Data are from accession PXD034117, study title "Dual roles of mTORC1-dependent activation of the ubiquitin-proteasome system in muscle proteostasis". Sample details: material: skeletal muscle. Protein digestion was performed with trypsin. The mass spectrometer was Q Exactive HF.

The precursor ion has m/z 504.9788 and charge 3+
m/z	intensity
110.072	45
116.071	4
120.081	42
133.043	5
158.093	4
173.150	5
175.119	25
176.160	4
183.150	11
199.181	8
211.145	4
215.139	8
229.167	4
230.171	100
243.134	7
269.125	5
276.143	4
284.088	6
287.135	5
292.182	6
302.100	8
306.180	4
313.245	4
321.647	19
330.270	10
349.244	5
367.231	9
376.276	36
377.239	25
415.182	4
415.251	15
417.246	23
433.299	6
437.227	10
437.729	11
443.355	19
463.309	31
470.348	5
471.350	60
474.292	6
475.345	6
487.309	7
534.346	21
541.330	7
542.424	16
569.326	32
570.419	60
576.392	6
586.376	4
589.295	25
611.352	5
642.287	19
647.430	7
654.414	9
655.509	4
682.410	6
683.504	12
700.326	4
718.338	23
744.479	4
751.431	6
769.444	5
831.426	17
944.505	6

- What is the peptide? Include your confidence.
  (tmt)-AGGPGISPLASK(tmt)
ID confidence: 99%

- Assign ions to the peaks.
  230.171 -> tag ion, 376.276 -> y1, 415.251 -> b3, 463.309 -> y2, 534.346 -> y3, 541.330 -> y9-NH3^2+, 569.326 -> b5, 647.430 -> y4, 654.414 -> a6, 682.410 -> b6, 744.479 -> y5, 751.431 -> b7-H2O, 769.444 -> b7

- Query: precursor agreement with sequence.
  Against the calculated m/z of 504.9765, the error is +4.5 ppm.

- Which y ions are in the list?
  y1, y2, y3, y4 and y5.

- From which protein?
  Obscurin (Obscn, A2AAJ9), residues 5772 to 5783.